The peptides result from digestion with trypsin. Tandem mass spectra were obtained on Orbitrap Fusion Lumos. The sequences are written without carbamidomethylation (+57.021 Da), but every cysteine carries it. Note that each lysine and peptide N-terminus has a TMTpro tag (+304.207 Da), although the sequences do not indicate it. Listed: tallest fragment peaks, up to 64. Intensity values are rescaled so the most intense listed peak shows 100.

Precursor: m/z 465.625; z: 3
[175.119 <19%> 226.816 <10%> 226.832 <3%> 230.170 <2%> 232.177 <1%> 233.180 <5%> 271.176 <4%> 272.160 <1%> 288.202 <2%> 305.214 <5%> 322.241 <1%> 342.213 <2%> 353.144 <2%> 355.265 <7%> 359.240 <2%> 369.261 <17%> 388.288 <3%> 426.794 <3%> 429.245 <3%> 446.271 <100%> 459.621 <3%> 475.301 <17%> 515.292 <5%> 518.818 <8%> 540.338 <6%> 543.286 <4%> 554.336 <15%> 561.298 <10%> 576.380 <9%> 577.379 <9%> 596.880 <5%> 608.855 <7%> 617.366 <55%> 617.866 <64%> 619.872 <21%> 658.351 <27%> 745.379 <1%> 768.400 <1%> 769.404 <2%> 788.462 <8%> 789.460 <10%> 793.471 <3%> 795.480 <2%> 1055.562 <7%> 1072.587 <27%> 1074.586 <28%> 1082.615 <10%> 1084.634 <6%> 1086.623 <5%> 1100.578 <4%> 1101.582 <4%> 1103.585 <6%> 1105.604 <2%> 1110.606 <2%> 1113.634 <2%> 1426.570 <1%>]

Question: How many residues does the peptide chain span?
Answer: 7 residues.

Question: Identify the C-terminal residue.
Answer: R, that is, arginine.

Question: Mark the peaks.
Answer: 175.119 y1; 288.202 y2; 359.240 y3; 446.271 y4; 561.298 y5; 658.351 y6; 369.261 b1^2; 475.301 b3^2; 518.818 b4^2; 554.336 b5^2; 271.176 y2-17; 342.213 y3-17; 429.245 y4-17; 543.286 y5-18; 459.621 precursor-18^3; 272.160 SAL internal; 305.214 tag ion

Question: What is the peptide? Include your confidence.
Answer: KPN(deam)SALR, firm, 99%

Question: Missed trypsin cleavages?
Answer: No missed sites.

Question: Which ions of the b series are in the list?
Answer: b1, b3, b4 and b5.

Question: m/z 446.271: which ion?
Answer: The peak at m/z 446.271 is assigned to y4, which represents the last 4 residues (SALR), charge 1+.

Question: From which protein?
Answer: Small ribosomal subunit protein uS12 (rpsL, Q6MJ11), residues 44 to 50.